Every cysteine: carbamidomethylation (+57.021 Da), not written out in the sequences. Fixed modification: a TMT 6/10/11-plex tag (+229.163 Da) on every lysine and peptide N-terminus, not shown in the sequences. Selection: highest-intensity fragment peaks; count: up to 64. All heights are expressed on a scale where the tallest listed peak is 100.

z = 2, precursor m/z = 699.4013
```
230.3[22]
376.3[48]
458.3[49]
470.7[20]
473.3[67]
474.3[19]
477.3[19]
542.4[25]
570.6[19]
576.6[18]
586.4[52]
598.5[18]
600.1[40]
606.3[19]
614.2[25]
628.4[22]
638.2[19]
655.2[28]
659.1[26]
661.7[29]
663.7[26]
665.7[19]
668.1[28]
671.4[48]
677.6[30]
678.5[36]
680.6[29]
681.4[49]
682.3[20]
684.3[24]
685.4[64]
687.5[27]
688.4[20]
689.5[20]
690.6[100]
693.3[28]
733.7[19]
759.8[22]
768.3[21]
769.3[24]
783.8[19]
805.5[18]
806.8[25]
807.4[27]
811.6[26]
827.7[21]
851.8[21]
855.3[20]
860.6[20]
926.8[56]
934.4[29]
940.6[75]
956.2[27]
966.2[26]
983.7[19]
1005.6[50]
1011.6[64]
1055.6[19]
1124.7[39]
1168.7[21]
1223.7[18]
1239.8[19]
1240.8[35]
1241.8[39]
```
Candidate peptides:
- YASFLEALVR	99%
Modified residues: only the fixed ones | Chemical formula: C63[13C]4H105N14[15N]O17 | Theoretical neutral mass: 1396.7917 Da | Error: -2.6 ppm | Cleavages seen: 7 of 9 | Protein's organism: Rattus norvegicus | Observed mass: 1396.788 Da | Order taken from the database: S3-L5
Peak assignments: 458.3 = y4, 690.6 = precursor-H2O 2+, 811.6 = b5, 934.4 = y8, 940.6 = b6, 1005.6 = y9, 1011.6 = b7, 1124.7 = b8, 1223.7 = b9

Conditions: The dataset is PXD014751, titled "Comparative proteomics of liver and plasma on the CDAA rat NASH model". Organism of origin: Rattus norvegicus. Conditions of this sample: strain: Han Wistar (RjHan:WI); time: 12 weeks on diet; diet: CDAA and CSAA animals mixed in one TMT plex. Proteolysis: trypsin. Spectra from Orbitrap Fusion Lumos, fragmentation method CID. Low-resolution MS/MS; allow 0.5 m/z on fragment masses.